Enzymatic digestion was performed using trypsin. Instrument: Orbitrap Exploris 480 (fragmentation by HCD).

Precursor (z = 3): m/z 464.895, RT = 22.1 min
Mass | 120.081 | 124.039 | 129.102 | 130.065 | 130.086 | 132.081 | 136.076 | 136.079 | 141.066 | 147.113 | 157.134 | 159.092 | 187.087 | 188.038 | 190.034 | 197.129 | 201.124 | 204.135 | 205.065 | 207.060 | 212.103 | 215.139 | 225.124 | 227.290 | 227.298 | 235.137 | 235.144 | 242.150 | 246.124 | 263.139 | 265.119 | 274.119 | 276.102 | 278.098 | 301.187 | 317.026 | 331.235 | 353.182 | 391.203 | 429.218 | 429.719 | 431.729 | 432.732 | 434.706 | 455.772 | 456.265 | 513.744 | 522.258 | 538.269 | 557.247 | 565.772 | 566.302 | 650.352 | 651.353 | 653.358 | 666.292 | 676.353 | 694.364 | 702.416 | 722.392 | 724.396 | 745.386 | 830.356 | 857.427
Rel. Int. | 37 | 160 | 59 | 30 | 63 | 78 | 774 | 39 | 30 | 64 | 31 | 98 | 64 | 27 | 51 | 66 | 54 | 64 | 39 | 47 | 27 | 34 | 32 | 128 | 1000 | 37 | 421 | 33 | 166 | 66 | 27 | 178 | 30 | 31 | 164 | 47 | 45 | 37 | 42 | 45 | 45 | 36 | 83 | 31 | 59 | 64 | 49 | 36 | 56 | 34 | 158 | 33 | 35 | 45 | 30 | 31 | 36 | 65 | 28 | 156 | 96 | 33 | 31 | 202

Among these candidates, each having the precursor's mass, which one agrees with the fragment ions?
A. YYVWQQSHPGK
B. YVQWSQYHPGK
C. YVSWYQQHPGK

Which one? C, YVSWYQQHPGK.

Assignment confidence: confident, 99%
Peak assignments: 136.076 = Y immonium | 235.144 = a2 | 857.427 = y7 | 301.187 = y3 | 565.772 = y9(2+) | 159.092 = W immonium | 263.139 = b2 | 694.364 = y6 | 147.113 = y1 | 204.135 = y2 | 130.086 = y1-NH3 | 129.102 = y1-H2O | 513.744 = y8-NH3(2+) | 429.218 = y7(2+) | 429.719 = y7(2+) iso1 | 522.258 = y8(2+) | 557.247 = YQQH internal | 566.302 = y5